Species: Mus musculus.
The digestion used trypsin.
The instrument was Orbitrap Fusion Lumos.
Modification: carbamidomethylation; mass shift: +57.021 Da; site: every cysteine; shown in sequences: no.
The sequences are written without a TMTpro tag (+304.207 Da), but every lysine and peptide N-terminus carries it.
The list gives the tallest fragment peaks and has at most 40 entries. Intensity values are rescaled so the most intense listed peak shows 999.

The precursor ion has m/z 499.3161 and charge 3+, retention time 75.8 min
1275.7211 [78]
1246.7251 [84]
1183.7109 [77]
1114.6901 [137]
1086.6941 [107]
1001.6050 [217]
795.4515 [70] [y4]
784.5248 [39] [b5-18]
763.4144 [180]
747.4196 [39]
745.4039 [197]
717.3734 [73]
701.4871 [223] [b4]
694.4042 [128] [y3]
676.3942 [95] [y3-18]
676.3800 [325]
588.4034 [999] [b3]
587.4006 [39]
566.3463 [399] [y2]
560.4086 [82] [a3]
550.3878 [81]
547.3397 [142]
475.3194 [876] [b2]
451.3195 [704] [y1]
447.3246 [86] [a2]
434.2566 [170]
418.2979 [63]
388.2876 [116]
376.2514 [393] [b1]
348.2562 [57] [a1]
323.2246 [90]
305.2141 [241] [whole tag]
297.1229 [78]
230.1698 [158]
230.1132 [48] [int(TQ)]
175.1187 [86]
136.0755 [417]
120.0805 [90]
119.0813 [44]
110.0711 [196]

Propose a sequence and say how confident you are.
AVLLTQDK
Confidence: confident